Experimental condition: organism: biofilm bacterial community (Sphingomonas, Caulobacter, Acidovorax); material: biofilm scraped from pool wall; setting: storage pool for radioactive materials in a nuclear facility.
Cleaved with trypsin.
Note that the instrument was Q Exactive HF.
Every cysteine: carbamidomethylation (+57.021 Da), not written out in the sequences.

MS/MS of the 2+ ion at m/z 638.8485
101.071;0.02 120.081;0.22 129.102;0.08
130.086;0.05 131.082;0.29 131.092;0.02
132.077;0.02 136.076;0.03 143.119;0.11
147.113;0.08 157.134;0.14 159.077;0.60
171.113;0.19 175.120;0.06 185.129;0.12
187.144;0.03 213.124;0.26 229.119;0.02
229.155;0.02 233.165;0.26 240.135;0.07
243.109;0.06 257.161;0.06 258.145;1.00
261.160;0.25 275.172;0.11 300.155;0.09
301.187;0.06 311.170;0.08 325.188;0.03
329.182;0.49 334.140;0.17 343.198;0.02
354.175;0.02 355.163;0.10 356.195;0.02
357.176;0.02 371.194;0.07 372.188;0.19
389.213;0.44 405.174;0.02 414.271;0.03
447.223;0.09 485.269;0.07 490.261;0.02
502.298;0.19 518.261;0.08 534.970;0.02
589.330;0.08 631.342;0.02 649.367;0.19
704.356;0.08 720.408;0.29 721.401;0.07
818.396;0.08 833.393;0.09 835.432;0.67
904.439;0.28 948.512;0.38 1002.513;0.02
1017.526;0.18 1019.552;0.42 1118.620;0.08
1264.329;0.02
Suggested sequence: SAVAIDAFINQK
Confidence: almost certain, 99%
Elemental formula: C57H93N15O18 | Monoisotopic mass: 1275.6823 Da | Explained intensity: 82% | Bonds covered: 10 of 11 | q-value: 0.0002 | Residues the ladder does not order: S1-A2
Peak identities:
- 258.145: b_3
- 835.432: y_7
- 159.077: b_2
- 329.182: b_4
- 389.213: y_3
- 1019.552: y_9
- 948.512: y_8
- 720.408: y_6
- 131.082: a_2
- 233.165: FI-28 internal
- 261.160: FI internal
- 120.081: imm F
- 502.298: y_4
- 171.113: AV internal
- 649.367: y_5
- 372.188: y_3-17
- 334.140: DAF internal
- 157.134: AI-28 internal
- 185.129: AI internal
- 275.172: y_2
- 143.119: AV-28 internal
- 300.155: AID internal
- 447.223: IDAF internal
- 129.102: y_1-18
- 311.170: b_4-18
- 1118.620: y_10
- 147.113: y_1
- 371.194: AIDA internal
- 240.135: b_3-18
- 485.269: y_4-17
- 243.109: NQ internal
- 301.187: a_4
- 257.161: y_2-18
- 130.086: y_1-17
- 101.071: imm Q
- 229.119: ID internal
- 356.195: INQ internal